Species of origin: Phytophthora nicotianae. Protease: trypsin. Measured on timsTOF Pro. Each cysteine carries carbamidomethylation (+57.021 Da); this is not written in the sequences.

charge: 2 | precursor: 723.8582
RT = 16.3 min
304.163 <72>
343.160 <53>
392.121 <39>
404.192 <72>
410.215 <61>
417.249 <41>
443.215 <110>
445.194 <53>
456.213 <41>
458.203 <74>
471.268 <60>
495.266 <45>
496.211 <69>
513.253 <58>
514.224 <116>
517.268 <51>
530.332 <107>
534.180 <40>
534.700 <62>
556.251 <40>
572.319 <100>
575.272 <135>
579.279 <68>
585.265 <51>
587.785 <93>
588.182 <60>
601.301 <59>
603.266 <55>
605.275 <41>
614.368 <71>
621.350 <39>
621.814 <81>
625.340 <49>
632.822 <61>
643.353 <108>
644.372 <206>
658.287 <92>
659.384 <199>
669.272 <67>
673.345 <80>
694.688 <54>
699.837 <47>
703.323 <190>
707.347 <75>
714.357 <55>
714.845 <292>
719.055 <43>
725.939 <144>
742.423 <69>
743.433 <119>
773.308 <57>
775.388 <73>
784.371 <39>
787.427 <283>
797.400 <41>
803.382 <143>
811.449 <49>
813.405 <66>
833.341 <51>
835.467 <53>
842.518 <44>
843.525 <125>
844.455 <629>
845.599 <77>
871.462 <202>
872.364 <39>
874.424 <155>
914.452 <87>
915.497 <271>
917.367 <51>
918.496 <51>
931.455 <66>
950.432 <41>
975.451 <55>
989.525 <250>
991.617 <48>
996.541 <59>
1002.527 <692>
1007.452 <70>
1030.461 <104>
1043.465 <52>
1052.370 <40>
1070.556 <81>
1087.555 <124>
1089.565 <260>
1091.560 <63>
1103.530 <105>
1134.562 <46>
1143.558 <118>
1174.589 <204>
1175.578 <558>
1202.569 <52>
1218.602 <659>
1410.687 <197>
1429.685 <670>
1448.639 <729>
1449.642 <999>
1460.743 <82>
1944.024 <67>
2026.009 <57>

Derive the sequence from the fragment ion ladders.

Given a precursor m/z of 723.8582 and a charge of 2+, the neutral mass equals 1445.702 Da.

y-ion series, C-terminus onward, starting at 19.018 (water plus a proton):
y2 304.163: +285.145 = possibly E + R, or V + W
y3 417.249: +113.086 = L/I
y4 530.332: +113.083 = L/I
y5 659.384: +129.052 = E
y6 787.427: +128.043 = Q
y7 844.455: +57.028 = G
y8 915.497: +71.042 = A
y9 1002.527: +87.030 = S
y10 1089.565: +87.038 = S
y11 1218.602: +129.037 = E
From the last y ion to the intact peptide (MH+): 228.11 = possibly D + L/I, or E + V, or M + P

b ions, from the N-terminus, starting at a proton (1.007):
b? 445.194: +444.187 = an unassigned stretch
b? 603.266: +158.072 = possibly A + S, or G + T
b? 1030.461: +427.195 = an unassigned stretch
b? 1143.558: +113.097 = L/I
Whole peptide (MH+, less water) minus the last b ion: 285.14 = possibly E + R, or V + W

What the steps support is <228.11>ESSAGQELL<285.145>; they leave the rest open. Each L may be isoleucine.

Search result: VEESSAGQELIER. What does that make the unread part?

VE accounts for the 228.11 gap (calc. 228.111).
ER accounts for the 285.145 gap (calc. 285.144).
The peptide's calculated mass is 1445.700 Da.

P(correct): 99%
Marked peaks:
304.16 → y2
417.25 → y3
445.19 → b4
514.22 → b5-H2O
530.33 → y4
575.27 → a6
603.27 → b6
659.38 → y5
714.85 → p-H2O++
787.43 → y6
844.46 → y7
915.50 → y8
1002.53 → y9
1030.46 → b10
1089.57 → y10
1143.56 → b11
1218.60 → y11